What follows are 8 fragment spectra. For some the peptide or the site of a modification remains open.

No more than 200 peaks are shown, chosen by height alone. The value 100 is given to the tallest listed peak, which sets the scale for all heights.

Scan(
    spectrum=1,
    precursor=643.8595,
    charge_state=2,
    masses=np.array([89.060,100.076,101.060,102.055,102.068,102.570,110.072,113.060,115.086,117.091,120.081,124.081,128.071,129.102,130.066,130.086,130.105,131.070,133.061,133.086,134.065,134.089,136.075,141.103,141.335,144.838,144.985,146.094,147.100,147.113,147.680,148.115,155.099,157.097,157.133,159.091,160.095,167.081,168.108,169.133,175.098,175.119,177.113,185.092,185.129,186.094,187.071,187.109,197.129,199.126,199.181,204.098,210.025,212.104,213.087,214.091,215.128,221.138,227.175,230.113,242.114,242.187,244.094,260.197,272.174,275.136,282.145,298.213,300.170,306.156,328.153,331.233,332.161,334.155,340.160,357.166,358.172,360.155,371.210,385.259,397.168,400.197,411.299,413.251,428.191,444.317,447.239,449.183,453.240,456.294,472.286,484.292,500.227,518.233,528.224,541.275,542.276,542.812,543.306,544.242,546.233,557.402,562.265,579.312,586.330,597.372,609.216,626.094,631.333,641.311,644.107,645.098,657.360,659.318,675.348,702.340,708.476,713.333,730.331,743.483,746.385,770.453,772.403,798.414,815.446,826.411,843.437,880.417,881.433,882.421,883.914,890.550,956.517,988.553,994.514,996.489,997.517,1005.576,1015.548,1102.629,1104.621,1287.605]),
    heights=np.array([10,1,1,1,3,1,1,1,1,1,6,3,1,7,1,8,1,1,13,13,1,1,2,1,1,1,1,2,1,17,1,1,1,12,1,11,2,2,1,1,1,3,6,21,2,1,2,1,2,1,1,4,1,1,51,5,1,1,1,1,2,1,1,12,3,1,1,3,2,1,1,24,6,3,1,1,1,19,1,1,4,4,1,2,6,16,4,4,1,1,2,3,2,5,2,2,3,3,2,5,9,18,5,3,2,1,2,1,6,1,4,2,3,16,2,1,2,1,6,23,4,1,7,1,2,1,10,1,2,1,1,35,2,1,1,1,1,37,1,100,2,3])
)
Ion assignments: y1+ at 147.11; y2+ at 260.20; y3+ at 331.23; y4+ at 444.32; y5+ at 557.40; y6+ at 743.48; y7+ at 890.55; y8+ at 1005.58; y9+ at 1102.63; b2+ at 185.09; b3+ at 282.15; b4+ at 397.17; b5+ at 544.24; y1-H2O+ at 129.10; y1-NH3+ at 130.09; y2-H2O+ at 242.19; y8-NH3+ at 988.55; y9-H2O++ at 542.81; y9-NH3++ at 543.31; b2-H2O+ at 167.08; a2+ at 157.10; int(IA-CO) at 157.13; int(VP-CO) at 169.13; int(IA) at 185.13; int(VP) at 197.13; int(LI-CO) at 199.18; int(PD) at 213.09; int(LI) at 227.18; int(WL-CO) at 272.17; int(LIA) at 298.21; int(WL) at 300.17; int(FW) at 334.16; int(PDF) at 360.16; int(LIAL) at 411.30; int(FWL) at 447.24; int(DFW) at 449.18; int(WLIA) at 484.29; int(PDFW) at 546.23; int(DFWL) at 562.27; int(PDFWL) at 659.32; int(PDFWLI) at 772.40; immonium F at 120.08; immonium W at 159.09; y1-H2O+ 13C at 130.11; y1+ 13C at 148.12; immonium W 13C at 160.10; b2+ 13C at 186.09; int(PD) 13C at 214.09
Shortlist:
1) (+27.99)-GVPDFWLIALK [0.85]
Mass error: -2.0 ppm
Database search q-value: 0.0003
Precursor neutral mass: 1285.704 Da
Residues whose order the peaks leave open: G1-V2

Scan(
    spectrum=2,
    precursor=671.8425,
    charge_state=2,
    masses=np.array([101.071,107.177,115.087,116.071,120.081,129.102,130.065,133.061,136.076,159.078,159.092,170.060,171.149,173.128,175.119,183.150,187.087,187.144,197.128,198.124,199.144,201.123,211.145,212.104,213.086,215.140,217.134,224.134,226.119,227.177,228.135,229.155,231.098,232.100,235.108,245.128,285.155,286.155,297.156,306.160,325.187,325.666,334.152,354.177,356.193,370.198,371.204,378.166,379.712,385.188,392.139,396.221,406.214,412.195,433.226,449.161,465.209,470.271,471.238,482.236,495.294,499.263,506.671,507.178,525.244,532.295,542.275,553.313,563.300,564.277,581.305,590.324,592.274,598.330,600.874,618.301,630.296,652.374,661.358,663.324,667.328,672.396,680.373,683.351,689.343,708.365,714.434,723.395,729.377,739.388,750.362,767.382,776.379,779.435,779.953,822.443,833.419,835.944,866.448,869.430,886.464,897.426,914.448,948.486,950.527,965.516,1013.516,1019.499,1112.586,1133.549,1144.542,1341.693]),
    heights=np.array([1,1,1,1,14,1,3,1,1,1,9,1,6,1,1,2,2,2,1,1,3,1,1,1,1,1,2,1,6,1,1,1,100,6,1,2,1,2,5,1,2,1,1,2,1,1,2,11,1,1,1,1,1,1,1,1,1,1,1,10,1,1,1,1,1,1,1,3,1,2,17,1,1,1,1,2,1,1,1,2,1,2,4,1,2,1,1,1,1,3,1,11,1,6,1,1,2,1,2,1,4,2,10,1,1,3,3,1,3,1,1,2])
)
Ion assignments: y2+ at 231.10; y3+ at 378.17; y10+ at 1144.54; b2+ at 199.14; b5+ at 495.29; b7+ at 680.37; b8+ at 779.44; b9+ at 965.52; b10+ at 1112.59; y2-H2O+ at 213.09; b9-NH3+ at 948.49; a2+ at 171.15; a7+ at 652.37; int(VP) at 197.13; int(PQ-CO) at 198.12; int(FP-CO) at 217.13; int(PQ) at 226.12; int(QV) at 228.14; int(FP) at 245.13; int(GQV) at 285.16; int(VW) at 286.16; int(PQA) at 297.16; int(WF-CO) at 306.16; int(VPQ) at 325.19; int(WF) at 334.15; int(PQAG) at 354.18; int(AGQV) at 356.19; int(VPQA) at 396.22; int(VWF) at 433.23; int(GQVW) at 471.24; int(PQAGQ) at 482.24; int(PQAGQV) at 581.31; immonium Q at 101.07; immonium F at 120.08; immonium W at 159.09; y2+ 13C at 232.10
Shortlist:
1) VVPQAGQVWFPD [0.65]
Precursor neutral mass: 1341.670 Da

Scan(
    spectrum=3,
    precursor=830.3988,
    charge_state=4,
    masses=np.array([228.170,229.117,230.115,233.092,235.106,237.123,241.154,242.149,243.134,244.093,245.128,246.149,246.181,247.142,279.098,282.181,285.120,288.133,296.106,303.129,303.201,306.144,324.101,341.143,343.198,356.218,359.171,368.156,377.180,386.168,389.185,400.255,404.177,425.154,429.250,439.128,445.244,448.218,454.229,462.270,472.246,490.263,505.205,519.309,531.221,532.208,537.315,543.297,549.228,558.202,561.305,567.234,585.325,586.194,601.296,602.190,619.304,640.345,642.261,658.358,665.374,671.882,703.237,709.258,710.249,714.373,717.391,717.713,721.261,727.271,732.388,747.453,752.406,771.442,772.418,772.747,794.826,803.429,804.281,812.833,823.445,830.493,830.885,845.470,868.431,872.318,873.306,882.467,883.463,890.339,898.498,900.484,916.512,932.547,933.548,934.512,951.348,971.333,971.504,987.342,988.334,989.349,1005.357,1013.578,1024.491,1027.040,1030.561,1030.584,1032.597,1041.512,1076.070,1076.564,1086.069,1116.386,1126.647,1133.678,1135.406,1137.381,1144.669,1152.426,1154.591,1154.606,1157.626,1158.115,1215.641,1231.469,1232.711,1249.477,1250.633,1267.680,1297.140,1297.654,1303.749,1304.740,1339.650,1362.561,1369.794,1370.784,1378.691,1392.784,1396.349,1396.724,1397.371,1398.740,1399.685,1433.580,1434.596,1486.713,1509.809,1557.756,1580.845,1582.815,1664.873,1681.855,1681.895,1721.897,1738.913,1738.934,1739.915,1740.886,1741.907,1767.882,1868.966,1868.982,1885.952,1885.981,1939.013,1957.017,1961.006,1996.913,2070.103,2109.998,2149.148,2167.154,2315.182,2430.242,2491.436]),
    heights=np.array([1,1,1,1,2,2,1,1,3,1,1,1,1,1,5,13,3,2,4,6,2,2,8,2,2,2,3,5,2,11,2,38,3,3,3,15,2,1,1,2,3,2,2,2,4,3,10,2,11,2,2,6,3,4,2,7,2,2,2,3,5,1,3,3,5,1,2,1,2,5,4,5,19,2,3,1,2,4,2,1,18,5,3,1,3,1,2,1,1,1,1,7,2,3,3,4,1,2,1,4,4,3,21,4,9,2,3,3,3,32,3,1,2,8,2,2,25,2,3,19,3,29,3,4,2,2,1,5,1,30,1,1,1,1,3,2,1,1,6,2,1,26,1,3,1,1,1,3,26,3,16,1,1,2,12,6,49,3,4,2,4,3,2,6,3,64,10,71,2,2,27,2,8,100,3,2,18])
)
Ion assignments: y2+ at 246.18; y3+ at 303.20; y4+ at 400.26; y5+ at 537.32; y6+ at 665.37; y7+ at 752.41; y8+ at 823.45; y9+ at 1041.51; y10+ at 1154.59; y11+ at 1267.68; y12+ at 1396.72; y13+ at 1509.81; y14+ at 1580.85; y15+ at 1681.90; y15+++ at 561.31; y16+ at 1738.91; y17+ at 1885.98; y18+ at 1957.02; y19+ at 2070.10; y20+ at 2167.15; y21++ at 1157.63; b3+ at 303.13; b4+ at 404.18; b6+ at 727.27; b7+ at 890.34; b8+ at 1005.36; b9+ at 1152.43; b10+ at 1249.48; b11+ at 1362.56; y2-H2O+ at 228.17; y9-NH3+ at 1024.49; y15-NH3+ at 1664.87; y16-NH3+ at 1721.90; y17-NH3+ at 1868.97; y18-H2O+ at 1939.01; y19-NH3++ at 1027.04; y20-H2O+ at 2149.15; b3-H2O+ at 285.12; b4-H2O+ at 386.17; b5-H2O+ at 549.23; b6-H2O+ at 709.26; b6-NH3+ at 710.25; b7-H2O+ at 872.32; b7-NH3+ at 873.31; b8-H2O+ at 987.34; b8-NH3+ at 988.33; b9-NH3+ at 1135.41; b10-H2O+ at 1231.47; int(GTA) at 230.12; int(LE) at 243.13; int(FP) at 245.13; int(YD) at 279.10; int(PLA) at 282.18; int(FGT-H2O) at 288.13; int(YC(+57.02)-CO) at 296.11; int(FGT) at 306.14; int(YC(+57.02)) at 324.10; int(GTAL) at 343.20; int(LEL) at 356.22; int(AFGT) at 377.18; int(FPLA) at 429.25; int(C(+57.02)YD) at 439.13; int(LLW(+31.99)) at 445.24; int(W(+31.99)ASQ) at 505.21; int(C(+57.02)YDF) at 586.19; int(YC(+57.02)YD) at 602.19; y16+ 13C at 1739.92
Shortlist:
1) SNTTYC(+57.02)YDFPLAFGTALELLW(+31.99)ASQHPGVK [0.90]
Mass error: -1.3 ppm
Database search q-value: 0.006
Precursor neutral mass: 3317.566 Da
Residues whose order the peaks leave open: S1-T3, Y5-C6, V28-K29

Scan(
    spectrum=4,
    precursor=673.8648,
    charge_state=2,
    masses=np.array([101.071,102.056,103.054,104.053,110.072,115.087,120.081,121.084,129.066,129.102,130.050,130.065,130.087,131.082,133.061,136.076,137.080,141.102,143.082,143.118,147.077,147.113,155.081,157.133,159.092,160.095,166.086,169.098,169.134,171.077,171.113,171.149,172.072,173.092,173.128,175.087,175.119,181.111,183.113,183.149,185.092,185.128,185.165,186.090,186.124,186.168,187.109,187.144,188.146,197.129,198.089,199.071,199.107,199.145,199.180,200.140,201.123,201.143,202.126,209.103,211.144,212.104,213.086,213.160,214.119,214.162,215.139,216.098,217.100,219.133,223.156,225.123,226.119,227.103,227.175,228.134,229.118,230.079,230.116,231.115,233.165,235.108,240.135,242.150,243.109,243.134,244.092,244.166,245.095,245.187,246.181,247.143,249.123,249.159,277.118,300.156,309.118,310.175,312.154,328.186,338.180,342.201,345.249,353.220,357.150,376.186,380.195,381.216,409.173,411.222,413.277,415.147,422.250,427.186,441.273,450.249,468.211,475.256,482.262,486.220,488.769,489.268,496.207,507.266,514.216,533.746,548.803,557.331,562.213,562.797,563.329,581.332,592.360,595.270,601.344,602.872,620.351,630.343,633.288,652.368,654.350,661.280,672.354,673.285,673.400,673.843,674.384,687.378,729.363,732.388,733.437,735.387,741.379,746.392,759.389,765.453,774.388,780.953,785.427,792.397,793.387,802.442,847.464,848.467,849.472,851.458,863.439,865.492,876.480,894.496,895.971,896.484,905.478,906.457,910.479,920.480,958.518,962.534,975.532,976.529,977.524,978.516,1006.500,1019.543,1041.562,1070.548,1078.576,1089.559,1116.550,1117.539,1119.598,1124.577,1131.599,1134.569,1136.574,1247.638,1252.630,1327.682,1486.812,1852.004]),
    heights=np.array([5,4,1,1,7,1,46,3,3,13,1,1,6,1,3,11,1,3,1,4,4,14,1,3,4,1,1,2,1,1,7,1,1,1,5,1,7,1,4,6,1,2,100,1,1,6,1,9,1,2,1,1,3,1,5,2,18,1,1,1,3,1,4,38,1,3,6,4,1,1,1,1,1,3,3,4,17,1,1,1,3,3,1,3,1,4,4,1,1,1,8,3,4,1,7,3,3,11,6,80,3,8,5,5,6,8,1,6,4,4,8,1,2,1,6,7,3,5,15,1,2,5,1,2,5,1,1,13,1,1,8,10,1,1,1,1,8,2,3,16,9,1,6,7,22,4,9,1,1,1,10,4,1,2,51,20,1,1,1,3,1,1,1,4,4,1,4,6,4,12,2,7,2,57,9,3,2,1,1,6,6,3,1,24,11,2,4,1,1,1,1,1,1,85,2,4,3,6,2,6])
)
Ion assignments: y1+ at 147.11; y2+ at 246.18; y3+ at 345.25; y5+ at 557.33; y7+ at 759.39; y7++ at 380.20; y8+ at 906.46; y9+ at 1019.54; y10+ at 1134.57; b2+ at 213.16; b3+ at 328.19; b4+ at 441.27; y1-H2O+ at 129.10; y1-NH3+ at 130.09; y6-H2O+ at 654.35; y7-H2O+ at 741.38; y10-H2O+ at 1116.55; y10-NH3+ at 1117.54; b3-H2O+ at 310.18; a2+ at 185.17; a4+ at 413.28; int(VV-CO) at 171.15; int(S(+27.99)P-CO) at 185.09; int(VV) at 199.15; int(ID-CO) at 201.12; int(S(+27.99)P) at 213.09; int(FS-H2O) at 217.10; int(ID) at 229.12; int(FS) at 235.11; int(PDV) at 312.15; int(IDL) at 342.20; int(DLF) at 376.19; int(PDVV) at 411.22; int(SS(+27.99)PD) at 415.15; int(S(+27.99)PDV) at 427.19; int(IDLF) at 489.27; immonium F at 120.08; immonium F 13C at 121.08; a2+ 13C at 186.17; int(ID-CO) 13C at 202.13; b2+ 13C at 214.16
Shortlist:
1) VIDLFSS(+27.99)PDVVK [0.70]
2) VIDLFS(+27.99)SPDVVK [0.20]
The peaks do not settle the modification site.
Precursor neutral mass: 1345.715 Da

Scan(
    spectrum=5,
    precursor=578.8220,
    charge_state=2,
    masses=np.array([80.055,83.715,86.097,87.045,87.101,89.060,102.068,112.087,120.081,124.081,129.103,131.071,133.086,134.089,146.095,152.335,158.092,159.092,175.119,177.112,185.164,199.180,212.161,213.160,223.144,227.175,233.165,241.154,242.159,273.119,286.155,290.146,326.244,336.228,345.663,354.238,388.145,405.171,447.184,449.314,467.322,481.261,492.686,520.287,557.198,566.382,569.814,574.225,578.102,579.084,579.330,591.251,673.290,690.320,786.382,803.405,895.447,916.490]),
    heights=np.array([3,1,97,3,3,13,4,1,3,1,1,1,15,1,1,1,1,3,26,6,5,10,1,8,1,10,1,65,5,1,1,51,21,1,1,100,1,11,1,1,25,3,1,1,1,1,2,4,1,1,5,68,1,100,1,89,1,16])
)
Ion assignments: y1+ at 175.12; y2+ at 290.15; y3+ at 405.17; y4+ at 591.25; y5+ at 690.32; y5++ at 345.66; y6+ at 803.41; y7+ at 916.49; b2+ at 241.15; b3+ at 354.24; b4+ at 467.32; y1-NH3+ at 158.09; y2-NH3+ at 273.12; y3-NH3+ at 388.15; y4-NH3+ at 574.23; y5-NH3+ at 673.29; y6-NH3+ at 786.38; b2-H2O+ at 223.14; b3-H2O+ at 336.23; b4-H2O+ at 449.31; a2+ at 213.16; a3+ at 326.24; precursor-H2O++ at 569.81; int(LL-CO) at 199.18; int(LL) at 227.18; int(VW) at 286.16; immonium L/I at 86.10; immonium R-NH3 at 112.09; immonium W at 159.09; immonium L/I 13C at 87.10; b2+ 13C at 242.16
Shortlist:
1) (+27.99)-VLLLVWDDR [0.45]
2) (+27.99)-VILLVWDDR [0.45]
Leucine and isoleucine cannot be told apart here.
Precursor neutral mass: 1155.629 Da

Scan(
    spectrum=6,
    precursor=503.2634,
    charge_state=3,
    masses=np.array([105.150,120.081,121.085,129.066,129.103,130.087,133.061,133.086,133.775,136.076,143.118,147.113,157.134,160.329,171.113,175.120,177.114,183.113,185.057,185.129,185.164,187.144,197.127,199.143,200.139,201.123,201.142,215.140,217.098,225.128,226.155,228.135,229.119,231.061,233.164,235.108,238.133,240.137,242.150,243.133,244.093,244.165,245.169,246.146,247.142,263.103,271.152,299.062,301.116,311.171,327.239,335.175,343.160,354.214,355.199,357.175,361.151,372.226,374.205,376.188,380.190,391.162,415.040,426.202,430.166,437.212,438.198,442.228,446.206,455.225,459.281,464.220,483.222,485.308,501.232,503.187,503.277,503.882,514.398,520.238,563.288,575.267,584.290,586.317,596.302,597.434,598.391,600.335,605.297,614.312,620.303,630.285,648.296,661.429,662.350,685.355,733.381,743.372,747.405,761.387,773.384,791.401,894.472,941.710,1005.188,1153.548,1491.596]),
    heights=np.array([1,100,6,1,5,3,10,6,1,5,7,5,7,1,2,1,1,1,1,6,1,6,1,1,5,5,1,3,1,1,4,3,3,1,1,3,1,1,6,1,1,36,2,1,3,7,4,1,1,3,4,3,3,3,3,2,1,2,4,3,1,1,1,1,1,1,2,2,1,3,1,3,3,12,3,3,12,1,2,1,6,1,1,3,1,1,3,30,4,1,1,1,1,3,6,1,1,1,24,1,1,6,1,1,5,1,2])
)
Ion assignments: y1+ at 147.11; y2+ at 244.17; y3+ at 372.23; y4+ at 485.31; y5+ at 600.34; y6+ at 747.41; y6++ at 374.21; y7+ at 894.47; y10+ at 1153.55; b2+ at 185.13; b3+ at 242.15; b7+ at 614.31; b8+ at 761.39; y1-H2O+ at 129.10; y1-NH3+ at 130.09; y2-H2O+ at 226.16; y3-H2O+ at 354.21; y3-NH3+ at 355.20; b7-H2O+ at 596.30; b8-H2O+ at 743.37; a2+ at 157.13; a7+ at 586.32; int(AG) at 129.07; int(GI-CO) at 143.12; int(GI) at 171.11; int(IS-H2O) at 183.11; int(IS) at 201.12; int(DL) at 229.12; int(FD-CO) at 235.11; int(FD) at 263.10; int(DLQ) at 357.18; int(FDL) at 376.19; immonium F at 120.08; immonium F 13C at 121.09; y2+ 13C at 245.17
Shortlist:
1) LAGISS(+27.99)GFFDLQPK [0.45]
2) LAGIS(+27.99)SGFFDLQPK [0.40]
The peaks do not settle the modification site.
Taxon: Arabidopsis thaliana
Precursor neutral mass: 1506.768 Da

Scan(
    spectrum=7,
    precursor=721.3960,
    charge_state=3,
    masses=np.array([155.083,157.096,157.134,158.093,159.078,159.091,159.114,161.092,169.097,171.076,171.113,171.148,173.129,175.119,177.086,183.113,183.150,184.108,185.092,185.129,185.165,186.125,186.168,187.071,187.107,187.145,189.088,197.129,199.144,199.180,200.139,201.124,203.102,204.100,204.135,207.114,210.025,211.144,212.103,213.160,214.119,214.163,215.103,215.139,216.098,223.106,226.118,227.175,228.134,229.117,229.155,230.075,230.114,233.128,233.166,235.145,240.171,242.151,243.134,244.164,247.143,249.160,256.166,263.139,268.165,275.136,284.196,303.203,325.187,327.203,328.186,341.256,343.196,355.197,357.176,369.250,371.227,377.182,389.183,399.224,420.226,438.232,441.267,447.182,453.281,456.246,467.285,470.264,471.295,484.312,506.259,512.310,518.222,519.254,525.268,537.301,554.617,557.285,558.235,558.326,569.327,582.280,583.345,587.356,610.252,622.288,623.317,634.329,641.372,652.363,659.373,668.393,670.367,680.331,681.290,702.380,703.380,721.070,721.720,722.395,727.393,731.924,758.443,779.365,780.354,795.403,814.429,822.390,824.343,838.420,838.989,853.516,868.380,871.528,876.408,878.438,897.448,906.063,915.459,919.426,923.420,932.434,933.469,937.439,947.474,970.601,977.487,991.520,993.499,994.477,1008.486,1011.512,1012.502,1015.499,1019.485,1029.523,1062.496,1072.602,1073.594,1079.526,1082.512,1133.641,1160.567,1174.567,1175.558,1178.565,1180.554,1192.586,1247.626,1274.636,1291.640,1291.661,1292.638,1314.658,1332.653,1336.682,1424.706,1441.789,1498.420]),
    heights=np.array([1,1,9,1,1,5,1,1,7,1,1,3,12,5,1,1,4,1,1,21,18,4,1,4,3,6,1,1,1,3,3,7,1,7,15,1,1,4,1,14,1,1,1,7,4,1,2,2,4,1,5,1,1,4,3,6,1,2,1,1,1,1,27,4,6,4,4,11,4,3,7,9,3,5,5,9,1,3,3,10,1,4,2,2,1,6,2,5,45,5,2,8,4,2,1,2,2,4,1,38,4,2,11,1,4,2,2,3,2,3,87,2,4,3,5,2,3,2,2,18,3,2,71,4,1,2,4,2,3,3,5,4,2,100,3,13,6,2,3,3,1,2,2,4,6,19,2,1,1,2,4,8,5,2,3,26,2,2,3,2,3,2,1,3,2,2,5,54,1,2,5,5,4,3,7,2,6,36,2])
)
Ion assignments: y2+ at 204.14; y3+ at 303.20; y5+ at 471.30; y6+ at 558.33; y7+ at 659.37; y8+ at 758.44; y9+ at 871.53; y10+ at 970.60; b2+ at 185.13; b3+ at 256.17; b4+ at 369.25; b5+ at 512.31; b6+ at 583.35; b8+ at 727.39; b9+ at 814.43; b11+ at 1029.52; b12+ at 1192.59; b13+ at 1291.66; y2-H2O+ at 186.13; y2-NH3+ at 187.11; y9-H2O+ at 853.52; b7-H2O+ at 652.36; b11-H2O+ at 1011.51; b11-NH3+ at 1012.50; b12-H2O+ at 1174.57; b13-NH3+ at 1274.64; a2+ at 157.13; a4+ at 341.26; a5+ at 484.31; int(VG) at 157.10; int(AS) at 159.08; int(ST-CO) at 161.09; int(PA) at 169.10; int(ST-H2O) at 171.08; int(AV) at 171.11; int(VT-CO) at 173.13; int(VT-H2O) at 183.11; int(SP) at 185.09; int(VL-CO) at 185.17; int(ST) at 189.09; int(VT) at 201.12; int(VL) at 213.16; int(E(+14.02)A) at 215.10; int(TN) at 216.10; int(AVG) at 228.13; int(YV-CO) at 235.15; int(YV) at 263.14; int(PAV) at 268.17; int(PAVG) at 325.19; int(ALE(+14.02)) at 328.19; int(SPAV) at 355.20; int(TSPA) at 357.18; int(NYV) at 377.18; int(AALE(+14.02)) at 399.22; int(VL-CO) 13C at 186.17; int(VL) 13C at 214.16
Shortlist:
1) LAALE(+14.02)ASGSTNYVLVTSPAVGK [0.90]
Mass error: +1.4 ppm
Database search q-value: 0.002
Precursor neutral mass: 2161.166 Da
Residues whose order the peaks leave open: L1-A2, S7-G8, T10-N11, P18-A19, G21-K22

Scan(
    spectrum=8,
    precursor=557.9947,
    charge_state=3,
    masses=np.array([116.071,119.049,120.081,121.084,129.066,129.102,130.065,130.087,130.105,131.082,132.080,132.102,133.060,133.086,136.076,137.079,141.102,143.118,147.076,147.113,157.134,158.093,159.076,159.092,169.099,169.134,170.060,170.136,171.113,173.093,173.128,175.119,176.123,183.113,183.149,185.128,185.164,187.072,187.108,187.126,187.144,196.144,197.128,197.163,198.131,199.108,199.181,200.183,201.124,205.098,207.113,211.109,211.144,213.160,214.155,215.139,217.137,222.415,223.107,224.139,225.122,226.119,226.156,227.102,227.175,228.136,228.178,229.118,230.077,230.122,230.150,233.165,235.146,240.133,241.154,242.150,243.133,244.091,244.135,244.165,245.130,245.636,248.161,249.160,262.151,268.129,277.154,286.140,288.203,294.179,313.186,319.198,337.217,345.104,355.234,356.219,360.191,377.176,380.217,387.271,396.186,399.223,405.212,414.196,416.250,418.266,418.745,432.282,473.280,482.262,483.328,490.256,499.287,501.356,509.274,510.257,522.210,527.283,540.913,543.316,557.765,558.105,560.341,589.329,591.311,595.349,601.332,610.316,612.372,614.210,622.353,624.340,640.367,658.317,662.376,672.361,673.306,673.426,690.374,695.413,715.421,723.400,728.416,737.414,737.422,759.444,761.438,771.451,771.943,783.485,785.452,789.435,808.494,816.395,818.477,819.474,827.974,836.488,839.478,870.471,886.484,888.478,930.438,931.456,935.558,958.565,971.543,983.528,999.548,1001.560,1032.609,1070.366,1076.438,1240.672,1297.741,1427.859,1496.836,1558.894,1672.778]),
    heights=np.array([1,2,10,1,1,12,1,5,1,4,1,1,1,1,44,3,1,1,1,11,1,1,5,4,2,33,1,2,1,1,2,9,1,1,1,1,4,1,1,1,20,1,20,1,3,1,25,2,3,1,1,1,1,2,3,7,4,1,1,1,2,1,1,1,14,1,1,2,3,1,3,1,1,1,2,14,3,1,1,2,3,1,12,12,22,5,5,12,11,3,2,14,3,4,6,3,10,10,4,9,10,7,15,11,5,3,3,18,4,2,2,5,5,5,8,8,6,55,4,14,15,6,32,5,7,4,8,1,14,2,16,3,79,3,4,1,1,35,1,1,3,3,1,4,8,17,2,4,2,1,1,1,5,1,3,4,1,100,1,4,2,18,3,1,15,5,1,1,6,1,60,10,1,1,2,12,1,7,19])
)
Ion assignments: y1+ at 147.11; y2+ at 248.16; y3+ at 319.20; y4+ at 432.28; y5+ at 560.34; y6+ at 673.43; y6++ at 337.22; y8+ at 935.56; y9+ at 1032.61; b2+ at 286.14; b3+ at 414.20; b4+ at 527.28; b5+ at 640.37; b6+ at 737.42; b7+ at 836.49; b7++ at 418.75; b8+ at 999.55; y1-H2O+ at 129.10; y1-NH3+ at 130.09; y2-H2O+ at 230.15; y2-NH3++ at 116.07; y5-NH3+ at 543.32; b2-H2O+ at 268.13; b3-H2O+ at 396.19; b4-H2O+ at 509.27; b4-NH3+ at 510.26; b5-H2O+ at 622.35; b7-H2O+ at 818.48; a4+ at 499.29; a5+ at 612.37; a7+ at 808.49; int(IA-CO) at 157.13; int(PV-CO) at 169.13; int(AT) at 173.09; int(LP-CO) at 183.15; int(IA) at 185.13; int(PV) at 197.13; int(LL-CO) at 199.18; int(LP) at 211.14; int(QL-CO) at 214.16; int(LL) at 227.18; int(QL) at 242.15; int(YI-CO) at 249.16; int(YI) at 277.15; int(QIA) at 313.19; int(QLL) at 355.23; int(PVY) at 360.19; int(YIQ) at 405.21; int(KQLL) at 483.33; int(PVYIQ) at 601.33; immonium Y at 136.08; y1-H2O+ 13C at 130.11; immonium Y 13C at 137.08; int(PV-CO) 13C at 170.14; int(PV) 13C at 198.13; int(LL-CO) 13C at 200.18; int(LL) 13C at 228.18
Shortlist:
1) (+27.99)-EKQLLPVYIQIATK [0.85]
Mass error: +0.9 ppm
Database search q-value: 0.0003
Precursor neutral mass: 1670.962 Da
Residues whose order the peaks leave open: E1-K2

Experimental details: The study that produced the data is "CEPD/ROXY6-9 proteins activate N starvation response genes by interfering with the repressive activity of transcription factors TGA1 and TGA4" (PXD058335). Organism of origin: Arabidopsis thaliana. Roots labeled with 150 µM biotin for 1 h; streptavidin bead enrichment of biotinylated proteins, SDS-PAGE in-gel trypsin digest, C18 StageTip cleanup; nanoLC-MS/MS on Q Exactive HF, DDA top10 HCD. Proteolysis was carried out with trypsin. The peptides were measured on Q Exactive HF. Where isotope peaks gave a fragment's charge, it was converted to its singly charged m/z.